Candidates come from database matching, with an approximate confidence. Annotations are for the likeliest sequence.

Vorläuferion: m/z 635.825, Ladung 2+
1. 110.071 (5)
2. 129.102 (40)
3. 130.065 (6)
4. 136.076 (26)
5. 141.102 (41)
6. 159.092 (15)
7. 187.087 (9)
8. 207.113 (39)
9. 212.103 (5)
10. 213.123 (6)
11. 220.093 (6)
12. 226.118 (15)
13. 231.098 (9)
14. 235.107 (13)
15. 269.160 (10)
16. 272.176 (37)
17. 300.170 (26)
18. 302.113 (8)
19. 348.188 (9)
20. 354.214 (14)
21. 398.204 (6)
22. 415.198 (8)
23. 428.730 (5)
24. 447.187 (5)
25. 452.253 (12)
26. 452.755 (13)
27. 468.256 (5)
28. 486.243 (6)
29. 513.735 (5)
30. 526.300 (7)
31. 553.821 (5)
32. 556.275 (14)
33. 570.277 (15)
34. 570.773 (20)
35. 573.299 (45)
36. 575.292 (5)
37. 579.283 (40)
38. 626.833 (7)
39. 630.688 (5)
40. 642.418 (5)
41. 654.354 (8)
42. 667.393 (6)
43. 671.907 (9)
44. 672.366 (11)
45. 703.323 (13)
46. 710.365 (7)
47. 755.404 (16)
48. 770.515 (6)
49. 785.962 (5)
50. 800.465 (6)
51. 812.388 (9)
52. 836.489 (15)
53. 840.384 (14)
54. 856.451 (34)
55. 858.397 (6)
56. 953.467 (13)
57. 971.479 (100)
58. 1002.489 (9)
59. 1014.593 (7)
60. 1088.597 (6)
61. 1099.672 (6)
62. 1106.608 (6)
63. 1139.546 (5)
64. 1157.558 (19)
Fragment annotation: {"269.16": "y2+ +HL", "398.20": "y3+ +E", "526.30": "y4+ +K", "654.35": "y5+ +Q", "755.40": "y6+ +T", "856.45": "y7+ +T", "428.73": "y7++", "971.48": "y8+ +D", "486.24": "y8++", "1157.56": "y9+ +W", "579.28": "y9++", "300.17": "b2+ +IW", "415.20": "b3+ +D", "1002.49": "b8+", "1139.55": "b9+ +H", "570.28": "b9++", "953.47": "y8-H2O+", "570.77": "y9-NH3++", "272.18": "a2+", "302.11": "WD internal", "110.07": "imm. H", "159.09": "imm. W"}
Candidate: IWDTTQKEHL
ID confidence: very high
Explained intensity: 45% | Source protein: WD repeat-containing protein 1 (WDR1, O75083) | Position in protein: 84-93 | Measured neutral mass: 1269.635 Da | Residues the ladder does not order: none

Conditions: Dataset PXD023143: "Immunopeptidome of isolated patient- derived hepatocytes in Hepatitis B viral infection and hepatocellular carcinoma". Origin (species): Homo sapiens. No protease step here; the peptides were measured undigested. Measured on Orbitrap Fusion Lumos (HCD).